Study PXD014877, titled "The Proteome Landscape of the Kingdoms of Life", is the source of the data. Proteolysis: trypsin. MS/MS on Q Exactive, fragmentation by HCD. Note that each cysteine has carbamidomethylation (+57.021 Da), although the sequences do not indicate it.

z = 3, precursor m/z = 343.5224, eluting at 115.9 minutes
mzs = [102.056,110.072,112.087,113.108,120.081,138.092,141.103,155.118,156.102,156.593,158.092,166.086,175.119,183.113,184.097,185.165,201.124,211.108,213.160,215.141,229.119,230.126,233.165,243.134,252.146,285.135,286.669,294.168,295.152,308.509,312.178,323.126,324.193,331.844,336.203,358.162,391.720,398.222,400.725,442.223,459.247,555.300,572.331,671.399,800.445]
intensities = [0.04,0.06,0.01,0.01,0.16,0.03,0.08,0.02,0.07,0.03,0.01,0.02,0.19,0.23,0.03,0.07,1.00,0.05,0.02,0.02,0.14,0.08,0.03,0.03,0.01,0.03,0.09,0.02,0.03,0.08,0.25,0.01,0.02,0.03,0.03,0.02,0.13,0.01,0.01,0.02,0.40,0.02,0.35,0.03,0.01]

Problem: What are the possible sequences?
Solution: DLEVLFHR
Certainty: high

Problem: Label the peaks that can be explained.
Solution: 201.12 = a2 | 459.25 = y3 | 572.33 = y4 | 312.18 = y2 | 175.12 = y1 | 120.08 = Imm-F | 229.12 = b2 | 391.72 = y6-H2O(2+) | 286.67 = y4(2+) | 230.13 = y3(2+) | 185.17 = int(VL-CO) | 110.07 = Imm-H | 211.11 = b2-H2O | 102.06 = Imm-E | 336.20 = y5(2+) | 295.15 = y2-NH3 | 671.40 = y5 | 156.59 = y2(2+) | 243.13 = int(LE) | 285.14 = int(FH) | 215.14 = int(LE-CO) | 213.16 = int(VL) | 555.30 = y4-NH3 | 442.22 = y3-NH3 | 358.16 = b3 | 294.17 = y2-H2O | 112.09 = Imm-R-NH3 | 398.22 = int(LFH) | 158.09 = y1-NH3 | 800.45 = y6 | 400.73 = y6(2+)

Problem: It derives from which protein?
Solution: Lamin-B2 (LMNB2, P14732, Gallus gallus), residues 130 to 137.

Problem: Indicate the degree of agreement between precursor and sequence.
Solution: Using the theoretical m/z of 343.5223, one obtains an error of +0.3 ppm.

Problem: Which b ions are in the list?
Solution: b2 and b3.

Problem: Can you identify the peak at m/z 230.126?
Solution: Identity of m/z 230.126: y3(2+) - the last 3 residues (FHR), charge 2+.